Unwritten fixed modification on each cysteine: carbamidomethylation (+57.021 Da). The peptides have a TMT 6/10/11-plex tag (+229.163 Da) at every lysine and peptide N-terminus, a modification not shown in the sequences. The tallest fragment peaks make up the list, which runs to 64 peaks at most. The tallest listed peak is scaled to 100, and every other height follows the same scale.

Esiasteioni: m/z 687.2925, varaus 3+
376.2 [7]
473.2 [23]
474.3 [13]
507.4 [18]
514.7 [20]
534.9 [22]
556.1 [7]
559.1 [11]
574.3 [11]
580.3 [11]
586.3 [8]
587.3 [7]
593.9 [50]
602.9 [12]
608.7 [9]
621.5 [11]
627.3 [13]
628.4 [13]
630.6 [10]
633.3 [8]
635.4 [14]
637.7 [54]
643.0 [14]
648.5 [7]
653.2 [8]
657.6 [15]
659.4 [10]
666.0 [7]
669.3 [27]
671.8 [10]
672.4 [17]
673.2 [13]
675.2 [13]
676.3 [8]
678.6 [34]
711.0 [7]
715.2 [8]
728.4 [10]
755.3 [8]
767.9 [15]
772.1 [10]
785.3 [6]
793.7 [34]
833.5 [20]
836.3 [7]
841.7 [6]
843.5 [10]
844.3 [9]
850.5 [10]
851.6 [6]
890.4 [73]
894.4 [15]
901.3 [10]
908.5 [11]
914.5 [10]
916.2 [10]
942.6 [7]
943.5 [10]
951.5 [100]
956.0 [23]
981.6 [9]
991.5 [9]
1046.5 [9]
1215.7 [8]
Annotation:
- y10, 901.3
- b5, 715.2
- b7 +GA, 843.5
- b8 +A, 914.5
- b10(2+) +GG, 514.7
- b11(2+) +M, 580.3
- b12(2+) +G, 608.7
- b13(2+) +G, 637.7
- b14(2+) +M(ox), 711.0
- b16(2+) +GG, 767.9
- b17(2+) +M, 833.5
- b19(2+) +GG, 890.4
- b20(2+) +M, 956.0
- b13-18(2+), 628.4
- a9, 943.5
ID: DAADLGAAGGMGGM(ox)GGMGGMM (good)
Molecular formula: C77[13C]4H135N22[15N]O29S5
Monoisotopic mass: 2058.8504 Da
Mass error: +2.5 ppm
Intensity explained: 29%
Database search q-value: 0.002
Protein match: Chaperonin GroEL (groEL, P0A6F7)
Position in protein: 528-548
Taxon: Escherichia coli
Measured neutral mass: 2058.856 Da
Residues the ladder does not order: D1-L5, G6-A7

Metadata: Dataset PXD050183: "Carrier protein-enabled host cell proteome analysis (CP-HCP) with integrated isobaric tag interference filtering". Sample source (organism): Escherichia coli. The study tests how a high-abundance recombinant protein (BSA) interferes with quantification of E. coli host cell proteins in TMT-multiplexed carrier-proteome experiments. It compares MS2 and MS3 (SPS with real-time search) acquisition methods and introduces an interference detection channel to flag co-isolation and co-fragmentation. The sample: strain: DH5-alpha; material: cell lysate digest; medium: LB broth. Digestion: trypsin. How were the spectra acquired? On Orbitrap Fusion, using CID. Fragment m/z values are accurate only to about 0.5.